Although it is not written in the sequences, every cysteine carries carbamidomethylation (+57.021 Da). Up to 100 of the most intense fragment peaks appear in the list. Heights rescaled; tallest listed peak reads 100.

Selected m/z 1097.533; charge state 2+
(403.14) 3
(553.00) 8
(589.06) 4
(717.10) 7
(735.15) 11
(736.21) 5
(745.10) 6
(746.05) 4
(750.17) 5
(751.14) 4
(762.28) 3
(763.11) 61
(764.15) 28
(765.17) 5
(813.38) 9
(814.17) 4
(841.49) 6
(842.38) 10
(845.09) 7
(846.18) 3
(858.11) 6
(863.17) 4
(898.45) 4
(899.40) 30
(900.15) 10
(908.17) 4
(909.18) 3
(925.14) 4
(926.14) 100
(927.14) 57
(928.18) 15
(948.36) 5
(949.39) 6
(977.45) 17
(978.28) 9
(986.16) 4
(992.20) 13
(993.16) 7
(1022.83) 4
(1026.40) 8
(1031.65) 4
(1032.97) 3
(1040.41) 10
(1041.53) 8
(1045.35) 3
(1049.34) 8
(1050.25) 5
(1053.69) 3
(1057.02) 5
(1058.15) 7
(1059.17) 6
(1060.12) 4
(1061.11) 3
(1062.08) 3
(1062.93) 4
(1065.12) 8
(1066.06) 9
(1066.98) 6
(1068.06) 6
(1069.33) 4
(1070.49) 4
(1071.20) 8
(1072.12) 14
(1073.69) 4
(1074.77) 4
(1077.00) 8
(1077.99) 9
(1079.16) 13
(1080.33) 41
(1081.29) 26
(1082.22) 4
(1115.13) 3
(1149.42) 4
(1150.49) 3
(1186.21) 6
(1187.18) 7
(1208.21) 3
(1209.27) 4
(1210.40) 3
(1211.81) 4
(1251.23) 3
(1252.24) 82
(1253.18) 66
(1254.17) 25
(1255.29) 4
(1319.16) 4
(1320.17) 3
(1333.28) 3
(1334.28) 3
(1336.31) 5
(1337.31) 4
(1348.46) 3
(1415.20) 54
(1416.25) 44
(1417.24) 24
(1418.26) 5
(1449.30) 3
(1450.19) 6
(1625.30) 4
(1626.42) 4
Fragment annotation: 992.20 [y17(2+)]; 1040.41 [y18(2+)]; 841.49 [b8-17]
Potential peptides:
1. NPSADM[Oxidation]LLQESELDFDLIK | high
Theoretical neutral mass: 2193.0511 Da

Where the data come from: Cleaved with trypsin. Fragmentation technique: CID. Fragment m/z values are accurate only to about 0.5.